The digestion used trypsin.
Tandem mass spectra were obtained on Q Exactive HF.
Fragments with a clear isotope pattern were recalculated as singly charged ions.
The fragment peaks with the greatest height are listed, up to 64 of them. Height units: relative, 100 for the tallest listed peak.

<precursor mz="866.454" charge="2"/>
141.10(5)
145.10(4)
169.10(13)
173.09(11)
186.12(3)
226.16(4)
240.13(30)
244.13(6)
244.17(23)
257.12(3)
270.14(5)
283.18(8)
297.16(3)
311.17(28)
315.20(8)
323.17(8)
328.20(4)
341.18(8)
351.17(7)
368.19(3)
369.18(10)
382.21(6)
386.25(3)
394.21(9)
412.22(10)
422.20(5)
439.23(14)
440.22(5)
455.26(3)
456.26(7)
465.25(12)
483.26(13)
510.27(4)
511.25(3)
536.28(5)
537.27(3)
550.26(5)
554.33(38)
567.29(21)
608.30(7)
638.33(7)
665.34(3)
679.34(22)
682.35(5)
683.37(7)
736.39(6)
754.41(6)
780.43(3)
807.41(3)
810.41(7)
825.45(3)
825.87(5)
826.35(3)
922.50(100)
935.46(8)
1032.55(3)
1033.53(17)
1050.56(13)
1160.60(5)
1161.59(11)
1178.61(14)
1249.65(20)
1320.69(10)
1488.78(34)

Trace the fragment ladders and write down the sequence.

The precursor, m/z 866.454 with charge state 2+, has neutral mass 1730.893 Da.

y series (read from the C-terminus; start 19.018, water plus a proton):
y2 244.17: +225.15 = possibly K + P
y3 315.20: +71.03 = A
y 554.33: +239.13 = an unassigned stretch
y 683.37: +129.04 = E
y 754.41: +71.04 = A
y 825.45: +71.04 = A
y 922.50: +97.05 = P
y 1050.56: +128.06 = Q
y 1178.61: +128.05 = Q
y 1249.65: +71.04 = A
y 1320.69: +71.04 = A
y 1488.78: +168.09 = possibly A + P
From the end of the y ladder to the whole peptide (MH+): 243.12 = possibly D + K, or G + W, or R + S

In the b series, reading runs from the N-terminus and begins at a proton (1.007):
b2 173.09: +172.08 = possibly A + T
b3 244.13: +71.04 = A
b4 341.18: +97.05 = P
b5 412.22: +71.04 = A
b6 483.26: +71.04 = A
b8 682.35: +199.09 = possibly A + Q
b9 810.41: +128.06 = Q

Partial sequence: (172.08 Da)APAAAQQPAAE(239.13 Da)A(225.15 Da).

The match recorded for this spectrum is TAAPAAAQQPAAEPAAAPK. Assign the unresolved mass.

172.08 = TA (calculated 172.085)
239.13 = PAA (calculated 239.127)
225.15 = PK (calculated 225.148)
Calculated mass 1730.895 Da; observed 1730.893 Da.

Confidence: 99%
Assignments: int AP-CO = 141.10, a2 = 145.10, int AP = 169.10, b2 = 173.09, y2-H2O = 226.16, int AAP = 240.13, b3 = 244.13, y2 = 244.17, int QQ = 257.12, int QPA = 297.16, int AAPA = 311.17, y3 = 315.20, b4-H2O = 323.17, b4 = 341.18, int QPAA = 368.19, int PAAE = 369.18, b5-H2O = 394.21, b5 = 412.22, int PAAAQ = 439.23, a6 = 455.26, b6-H2O = 465.25, b6 = 483.26, b7-H2O = 536.28, int PAAEPA = 537.27, y6 = 554.33, int PAAAQQ = 567.29, b8 = 682.35, y7 = 683.37, y8 = 754.41, y18-NH3^2 = 807.41, b9 = 810.41, y9 = 825.45, y10 = 922.50, y11-H2O = 1032.55, y11-NH3 = 1033.53, y11 = 1050.56, y12-H2O = 1160.60, y12-NH3 = 1161.59, y12 = 1178.61, y13 = 1249.65, y14 = 1320.69, y16 = 1488.78